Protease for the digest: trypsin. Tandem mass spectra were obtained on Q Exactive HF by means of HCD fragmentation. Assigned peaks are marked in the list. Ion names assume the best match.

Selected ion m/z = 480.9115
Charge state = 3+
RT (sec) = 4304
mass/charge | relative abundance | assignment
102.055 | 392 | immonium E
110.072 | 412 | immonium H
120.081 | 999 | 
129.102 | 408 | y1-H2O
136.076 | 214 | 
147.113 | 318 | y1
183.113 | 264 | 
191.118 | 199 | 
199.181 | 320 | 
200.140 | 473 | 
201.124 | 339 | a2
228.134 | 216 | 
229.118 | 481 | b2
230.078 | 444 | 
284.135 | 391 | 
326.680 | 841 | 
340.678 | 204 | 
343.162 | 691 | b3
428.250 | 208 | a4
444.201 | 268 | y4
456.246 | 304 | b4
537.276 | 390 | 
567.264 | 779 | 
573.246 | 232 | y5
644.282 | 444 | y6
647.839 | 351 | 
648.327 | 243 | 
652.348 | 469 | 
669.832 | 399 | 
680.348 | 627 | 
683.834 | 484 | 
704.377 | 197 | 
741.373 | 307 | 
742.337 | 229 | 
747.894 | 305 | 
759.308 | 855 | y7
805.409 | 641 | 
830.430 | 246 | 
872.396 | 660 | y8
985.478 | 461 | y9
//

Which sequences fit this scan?
LDNILLDAEGHCK
Match confidence: secure, 99%

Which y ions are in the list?
y1, y4, y5, y6, y7, y8 and y9.

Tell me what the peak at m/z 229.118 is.
The signal at m/z 229.118 corresponds to b2, namely the first 2 residues (LD), charge 1+.